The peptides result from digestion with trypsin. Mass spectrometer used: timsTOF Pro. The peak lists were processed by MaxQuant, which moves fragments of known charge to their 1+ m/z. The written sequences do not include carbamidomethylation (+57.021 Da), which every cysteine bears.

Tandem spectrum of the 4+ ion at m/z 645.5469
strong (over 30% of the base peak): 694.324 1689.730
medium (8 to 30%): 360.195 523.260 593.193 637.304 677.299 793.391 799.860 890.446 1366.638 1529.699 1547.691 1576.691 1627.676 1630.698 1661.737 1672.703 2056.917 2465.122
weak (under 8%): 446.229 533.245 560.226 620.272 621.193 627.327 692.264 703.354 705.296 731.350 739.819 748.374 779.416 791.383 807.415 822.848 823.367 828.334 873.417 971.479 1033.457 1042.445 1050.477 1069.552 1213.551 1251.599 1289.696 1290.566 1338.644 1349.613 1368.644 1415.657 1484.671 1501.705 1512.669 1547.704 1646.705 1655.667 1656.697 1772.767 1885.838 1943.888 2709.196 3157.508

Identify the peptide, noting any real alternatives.
NPLRYYYVCHYCPVGNYQGR
Posterior probability: 99%

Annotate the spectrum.
360.195 y3, 523.260 y4, 560.226 int(YVCH), 620.272 y5-NH3, 621.193 int(CHYC), 627.327 b5-NH3, 637.304 y5, 677.299 y6-NH3, 694.324 y6, 779.416 a6, 793.391 y7, 807.415 b6, 873.417 y8-NH3, 890.446 y8, 1033.457 y9-NH3, 1050.477 y9, 1069.552 b8, 1213.551 y10, 1338.644 a10, 1349.613 b10-NH3, 1366.638 b10, 1501.705 a11, 1512.669 b11-NH3, 1529.699 b11, 1661.737 a12, 1672.703 b12-NH3, 1689.730 b12, 1772.767 y14, 1885.838 b14, 2056.917 b16, 2465.122 y19

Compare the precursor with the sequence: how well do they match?
That is an error of -1.9 ppm, since the calculated m/z is 645.5481.

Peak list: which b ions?
b6, b8, b10, b11, b12, b14 and b16.

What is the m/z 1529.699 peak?
m/z 1529.699 is labelled b11, which refers to the first 11 residues (NPLRYYYVCHY), charge 1+.

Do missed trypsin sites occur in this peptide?
1 skipped, after R4.